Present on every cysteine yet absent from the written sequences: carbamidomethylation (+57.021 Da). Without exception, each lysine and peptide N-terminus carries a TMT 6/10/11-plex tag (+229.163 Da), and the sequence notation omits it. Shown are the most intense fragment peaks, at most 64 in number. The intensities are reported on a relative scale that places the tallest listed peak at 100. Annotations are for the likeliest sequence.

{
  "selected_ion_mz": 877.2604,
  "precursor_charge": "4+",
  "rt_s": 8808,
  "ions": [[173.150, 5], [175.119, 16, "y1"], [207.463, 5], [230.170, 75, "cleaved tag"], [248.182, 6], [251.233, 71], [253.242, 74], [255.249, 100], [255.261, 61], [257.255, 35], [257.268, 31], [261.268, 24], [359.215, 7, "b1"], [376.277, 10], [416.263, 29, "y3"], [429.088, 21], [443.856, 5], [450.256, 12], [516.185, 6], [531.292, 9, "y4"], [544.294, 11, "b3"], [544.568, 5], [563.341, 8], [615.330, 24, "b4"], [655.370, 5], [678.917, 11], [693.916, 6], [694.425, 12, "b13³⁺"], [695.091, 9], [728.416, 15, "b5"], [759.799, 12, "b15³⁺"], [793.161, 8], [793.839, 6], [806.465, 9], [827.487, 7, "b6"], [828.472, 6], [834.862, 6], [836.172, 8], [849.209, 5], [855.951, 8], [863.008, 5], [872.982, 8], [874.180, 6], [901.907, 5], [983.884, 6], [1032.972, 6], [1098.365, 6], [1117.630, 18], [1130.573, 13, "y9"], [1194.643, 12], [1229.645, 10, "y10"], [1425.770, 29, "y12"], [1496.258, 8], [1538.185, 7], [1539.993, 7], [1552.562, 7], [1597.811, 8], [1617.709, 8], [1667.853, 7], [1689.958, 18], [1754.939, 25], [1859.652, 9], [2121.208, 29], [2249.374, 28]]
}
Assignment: EGQALVAEKPELKPVVQQTLEDLQR
Certainty: 90%
Elemental formula: C147[13C]12H268N37[15N]3O47 | Calculated mass: 3505.0124 Da | Precursor mass error: +0.0 ppm | Cleavages seen: 11 of 24 | From protein: Spectrin beta chain (A0A3Q2GIH4) | Observed mass: 3505.012 Da

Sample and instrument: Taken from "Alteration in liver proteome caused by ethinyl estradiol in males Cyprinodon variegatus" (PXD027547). The biological source of the sample is Cyprinodon variegatus. Sample conditions: run type: fraction series; material: liver; sex: male; TMT mix: 5 ethinyl estradiol 100 ng/L pools and 5 solvent control (DMSO) pools; time: 7 days exposure. The proteins had been digested by trypsin. Acquisition was done on LTQ Orbitrap Elite.